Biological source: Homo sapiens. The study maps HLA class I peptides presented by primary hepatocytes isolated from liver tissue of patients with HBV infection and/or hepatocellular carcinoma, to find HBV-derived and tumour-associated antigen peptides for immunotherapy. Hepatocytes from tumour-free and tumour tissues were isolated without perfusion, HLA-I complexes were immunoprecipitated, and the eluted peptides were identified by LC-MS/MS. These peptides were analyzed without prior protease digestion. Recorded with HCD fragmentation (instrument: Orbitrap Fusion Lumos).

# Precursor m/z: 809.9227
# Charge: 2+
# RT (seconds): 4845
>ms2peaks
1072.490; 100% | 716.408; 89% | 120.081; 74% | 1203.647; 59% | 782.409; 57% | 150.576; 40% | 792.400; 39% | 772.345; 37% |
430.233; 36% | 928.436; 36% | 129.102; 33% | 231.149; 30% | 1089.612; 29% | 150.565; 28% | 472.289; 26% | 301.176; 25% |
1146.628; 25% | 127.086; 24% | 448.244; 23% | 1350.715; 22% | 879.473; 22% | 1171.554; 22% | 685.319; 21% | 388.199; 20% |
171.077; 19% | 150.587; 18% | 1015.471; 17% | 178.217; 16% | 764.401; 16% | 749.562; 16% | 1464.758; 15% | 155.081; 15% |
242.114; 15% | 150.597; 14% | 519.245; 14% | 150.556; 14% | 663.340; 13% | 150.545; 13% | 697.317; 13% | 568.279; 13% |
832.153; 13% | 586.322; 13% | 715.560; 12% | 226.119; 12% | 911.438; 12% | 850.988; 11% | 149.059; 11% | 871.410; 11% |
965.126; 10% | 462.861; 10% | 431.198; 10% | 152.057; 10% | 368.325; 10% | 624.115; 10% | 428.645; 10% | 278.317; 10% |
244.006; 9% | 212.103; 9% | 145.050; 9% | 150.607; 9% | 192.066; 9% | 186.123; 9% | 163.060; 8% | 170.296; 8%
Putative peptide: GPGGFGGPLYPFPRTV (very high, 99%)
Molecular formula: C78H111N19O19
Calculated monoisotopic mass: 1617.8304 Da
Precursor error: +0.3 ppm
Intensity explained: 29%
Bond coverage: 9 of 15
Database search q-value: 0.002
Protein: Hematopoietically-expressed homeobox protein HHEX (HHEX, Q03014)
Location: 92-107
Neutral mass: 1617.831 Da
Stretches of unproven order: G1-P2, P8-L9, P11-F12, P13-V16
Assignments:
120.081,imm(F)
127.086,a2
155.081,b2
212.103,b3
472.289,y4
716.408,y6
879.473,y7
1089.612,y9
1146.628,y10
1203.647,y11
1350.715,y12
1464.758,y14